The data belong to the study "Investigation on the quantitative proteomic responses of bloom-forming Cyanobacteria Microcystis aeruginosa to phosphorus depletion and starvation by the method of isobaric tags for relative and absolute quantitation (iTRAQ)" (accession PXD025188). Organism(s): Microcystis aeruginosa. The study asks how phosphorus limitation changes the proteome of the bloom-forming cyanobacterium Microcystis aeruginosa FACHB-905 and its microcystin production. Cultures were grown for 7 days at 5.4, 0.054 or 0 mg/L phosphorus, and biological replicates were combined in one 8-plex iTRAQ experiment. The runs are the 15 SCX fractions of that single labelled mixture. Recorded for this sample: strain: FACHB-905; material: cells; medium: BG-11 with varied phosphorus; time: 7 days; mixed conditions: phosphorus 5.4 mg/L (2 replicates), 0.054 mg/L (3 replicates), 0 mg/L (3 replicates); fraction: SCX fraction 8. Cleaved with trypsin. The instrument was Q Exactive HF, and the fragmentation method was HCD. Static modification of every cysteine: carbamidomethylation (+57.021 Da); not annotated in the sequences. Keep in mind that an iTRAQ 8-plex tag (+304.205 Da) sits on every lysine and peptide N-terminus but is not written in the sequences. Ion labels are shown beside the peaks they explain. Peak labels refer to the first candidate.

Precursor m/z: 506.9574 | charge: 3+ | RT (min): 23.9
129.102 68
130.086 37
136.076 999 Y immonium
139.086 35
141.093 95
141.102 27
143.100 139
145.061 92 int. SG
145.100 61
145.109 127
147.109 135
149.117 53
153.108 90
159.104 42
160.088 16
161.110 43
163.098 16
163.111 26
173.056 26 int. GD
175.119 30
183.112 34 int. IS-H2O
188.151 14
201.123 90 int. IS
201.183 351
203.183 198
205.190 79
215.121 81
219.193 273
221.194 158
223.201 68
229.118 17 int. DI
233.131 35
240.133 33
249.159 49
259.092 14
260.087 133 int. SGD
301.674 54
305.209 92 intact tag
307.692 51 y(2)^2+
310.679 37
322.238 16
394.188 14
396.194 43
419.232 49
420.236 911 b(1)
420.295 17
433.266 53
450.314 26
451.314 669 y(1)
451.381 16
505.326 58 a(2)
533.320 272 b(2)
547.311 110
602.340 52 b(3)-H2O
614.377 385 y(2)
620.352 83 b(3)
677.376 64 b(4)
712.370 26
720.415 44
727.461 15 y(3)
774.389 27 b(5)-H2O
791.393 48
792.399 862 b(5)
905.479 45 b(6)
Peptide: DISGDIYK
Reliability: 99%
Mods: only the fixed ones
Chemical formula: C54[13C]14H111N15[15N]2O21
Calculated monoisotopic mass: 1517.8551 Da
Share of listed intensity explained: 63%
Species: Microcystis aeruginosa
Peptide ends: one end was not made by the enzyme